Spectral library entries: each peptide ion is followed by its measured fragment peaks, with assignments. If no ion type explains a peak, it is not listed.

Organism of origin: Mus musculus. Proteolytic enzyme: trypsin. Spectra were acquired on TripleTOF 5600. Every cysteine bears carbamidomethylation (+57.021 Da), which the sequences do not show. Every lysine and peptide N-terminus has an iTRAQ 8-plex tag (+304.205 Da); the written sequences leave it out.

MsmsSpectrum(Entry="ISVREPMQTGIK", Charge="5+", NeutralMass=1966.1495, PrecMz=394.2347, peaks={104.050: (9, "M immonium"), 418.292: (15, "b1+"), 445.275: (21, "b5++"), 451.316: (100, "y1+"), 487.325: (10, "b2-H2O+"), 559.329: (9, "b7++"), 564.397: (9, "y2+"), 621.429: (14, "y3+"), 760.502: (19, "b4+"), 986.596: (23, "b6+"), 1117.614: (11, "b7+")})
Probability: 99%